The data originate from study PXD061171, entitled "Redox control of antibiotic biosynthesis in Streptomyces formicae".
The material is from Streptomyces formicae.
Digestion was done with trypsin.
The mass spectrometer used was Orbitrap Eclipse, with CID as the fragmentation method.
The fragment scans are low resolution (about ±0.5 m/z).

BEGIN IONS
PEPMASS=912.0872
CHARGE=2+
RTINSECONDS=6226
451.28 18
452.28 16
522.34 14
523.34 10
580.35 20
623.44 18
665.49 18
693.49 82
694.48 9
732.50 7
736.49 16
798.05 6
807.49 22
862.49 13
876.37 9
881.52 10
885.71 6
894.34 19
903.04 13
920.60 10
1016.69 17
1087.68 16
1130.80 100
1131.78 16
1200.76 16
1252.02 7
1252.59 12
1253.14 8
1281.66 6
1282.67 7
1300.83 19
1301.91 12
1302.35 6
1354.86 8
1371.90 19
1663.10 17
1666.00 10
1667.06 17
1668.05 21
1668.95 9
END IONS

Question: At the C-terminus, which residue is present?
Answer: Residue: lysine (K).

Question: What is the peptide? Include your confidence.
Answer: (+304.21)-FAGLPIIALTAK(+304.21)
P(correct): 0.99
Competing matches: none found

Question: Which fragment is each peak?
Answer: y1 451.28 | y2 522.34 | y3 623.44 | y4 736.49 | y5 807.49 | y6 920.60 | y8 1130.80 | y10 1300.83 | y11 1371.90 | b1 452.28 | b2 523.34 | b3 580.35 | b4 693.49 | b7 1016.69 | b8 1087.68 | b9 1200.76 | b6-H2O 885.71 | a4 665.49 | b11-H2O or y11-NH3 1354.86 | precursor-H2O²⁺ 903.04 | b4 isotope 694.48 | y8 isotope 1131.78

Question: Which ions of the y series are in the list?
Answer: y1, y2, y3, y4, y5, y6, y8, y10 and y11.

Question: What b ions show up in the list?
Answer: b1, b2, b3, b4, b7, b8 and b9.

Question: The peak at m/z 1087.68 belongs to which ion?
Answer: The peak at m/z 1087.68 comes from b8, that is, the first 8 residues (FAGLPIIA), charge 1+.